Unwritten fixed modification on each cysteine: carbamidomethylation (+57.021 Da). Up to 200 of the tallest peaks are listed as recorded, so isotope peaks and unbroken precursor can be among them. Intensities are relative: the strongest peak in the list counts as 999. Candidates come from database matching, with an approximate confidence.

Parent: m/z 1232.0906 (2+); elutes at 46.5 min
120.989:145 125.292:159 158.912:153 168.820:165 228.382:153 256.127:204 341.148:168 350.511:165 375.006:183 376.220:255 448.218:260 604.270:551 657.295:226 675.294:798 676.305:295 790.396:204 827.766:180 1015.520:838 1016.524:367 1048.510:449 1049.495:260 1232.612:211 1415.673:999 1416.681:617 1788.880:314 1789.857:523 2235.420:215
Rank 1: PASGYQAPYIPSTDPQDWLTQK
Probability: 90%
Molecular formula: C112H163N27O36
Mass error: -3.6 ppm
Matched intensity: 57%
Bond coverage: 7 of 21
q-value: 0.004
From protein: Nuclear receptor coactivator 4 (NCOA4, Q13772)
Residues: 210-231
Observed mass: 2462.167 Da
Residues whose order the peaks leave open: P1-S3, G4-Q6, P8-I10, P11-D14, P15-Q16, D17-L19, T20-K22
Annotation: b3 256.127 | internal-DPQ 341.148 | y3 376.220 | b6 604.270 | b7-H2O 657.295 | y6 790.396 | y8 1015.520 | y8+i 1016.524 | b10 1048.510 | y12 1415.673 | y12+i 1416.681 | y15 1788.880

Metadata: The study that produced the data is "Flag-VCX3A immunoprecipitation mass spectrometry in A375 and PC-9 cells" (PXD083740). The biological source of the sample is Homo sapiens. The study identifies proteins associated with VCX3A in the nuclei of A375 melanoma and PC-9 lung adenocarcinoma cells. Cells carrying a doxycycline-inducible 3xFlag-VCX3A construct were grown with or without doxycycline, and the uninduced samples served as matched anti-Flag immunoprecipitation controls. The sample was digested using trypsin. Spectra were acquired by HCD fragmentation; the instrument was Q Exactive HF.